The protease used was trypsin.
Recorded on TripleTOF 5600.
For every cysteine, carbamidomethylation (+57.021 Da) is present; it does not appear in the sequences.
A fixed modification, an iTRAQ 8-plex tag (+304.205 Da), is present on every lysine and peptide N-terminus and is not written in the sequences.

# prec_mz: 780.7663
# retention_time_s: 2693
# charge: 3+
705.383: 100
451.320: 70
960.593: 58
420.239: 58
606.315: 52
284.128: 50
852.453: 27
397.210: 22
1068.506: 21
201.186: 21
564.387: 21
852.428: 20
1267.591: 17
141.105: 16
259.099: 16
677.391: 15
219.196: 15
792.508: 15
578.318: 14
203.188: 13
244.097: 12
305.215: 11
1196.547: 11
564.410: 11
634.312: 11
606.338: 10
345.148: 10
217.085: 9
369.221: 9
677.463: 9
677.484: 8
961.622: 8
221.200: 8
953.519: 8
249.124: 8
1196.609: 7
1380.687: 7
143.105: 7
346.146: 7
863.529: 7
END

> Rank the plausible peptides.
DWVFTDQALPADLIK
Chance of being right: 0.99

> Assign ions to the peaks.
int FT	249.12
int LPAD	397.21
b1+	420.24
y1+	451.32
y2+	564.41
a2+	578.32
b2+	606.32
a3+	677.39
y3+	677.48
b3+	705.38
y4+	792.51
b4+	852.45
b5+	953.52
y6+	960.59
b7+	1196.61
b9+	1380.69

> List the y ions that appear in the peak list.
y1, y2, y3, y4 and y6.

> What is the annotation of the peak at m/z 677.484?
Peak m/z 677.484 -> y3+: the last 3 residues (LIK), charge 1+.